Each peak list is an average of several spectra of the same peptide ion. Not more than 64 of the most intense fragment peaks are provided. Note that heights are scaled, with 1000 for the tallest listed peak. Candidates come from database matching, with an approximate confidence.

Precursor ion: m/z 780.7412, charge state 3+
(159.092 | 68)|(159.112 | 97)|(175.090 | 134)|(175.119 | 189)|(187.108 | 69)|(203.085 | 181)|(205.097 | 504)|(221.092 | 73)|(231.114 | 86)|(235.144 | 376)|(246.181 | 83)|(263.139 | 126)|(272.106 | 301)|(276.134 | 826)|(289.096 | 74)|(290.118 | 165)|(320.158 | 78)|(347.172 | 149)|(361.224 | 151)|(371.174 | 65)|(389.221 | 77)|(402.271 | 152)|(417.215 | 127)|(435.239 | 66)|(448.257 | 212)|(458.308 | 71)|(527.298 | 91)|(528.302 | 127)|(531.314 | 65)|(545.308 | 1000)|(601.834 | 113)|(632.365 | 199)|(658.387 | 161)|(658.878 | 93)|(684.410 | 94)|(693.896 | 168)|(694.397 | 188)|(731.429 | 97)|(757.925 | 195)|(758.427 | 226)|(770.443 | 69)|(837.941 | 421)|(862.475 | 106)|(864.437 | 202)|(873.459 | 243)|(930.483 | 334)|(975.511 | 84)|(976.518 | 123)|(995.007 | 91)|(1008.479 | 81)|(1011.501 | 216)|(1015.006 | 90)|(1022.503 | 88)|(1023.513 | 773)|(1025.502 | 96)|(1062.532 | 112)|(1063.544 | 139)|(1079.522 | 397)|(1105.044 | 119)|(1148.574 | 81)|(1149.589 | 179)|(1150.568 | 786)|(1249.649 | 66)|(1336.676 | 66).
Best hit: DVFKSPKFGAIAGC(+57.02)MVTEGVVK - fairly confident, 90%
Share of listed intensity explained: 27%; Residues whose order the peaks leave open: D1-I11, G19-V20, V21-K22
Fragment assignments:
187.11 a2
246.18 y2
276.13 internal FGA
289.10 internal AGC(+57.02)
389.22 internal FGAI
402.27 y4
531.31 y5
632.37 y6
731.43 y7
862.48 y8
873.46 y17-18^2
1022.50 y9
1079.52 y10
1150.57 y11

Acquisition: Sample organism: Escherichia coli. The peptide ions were fragmented by HCD.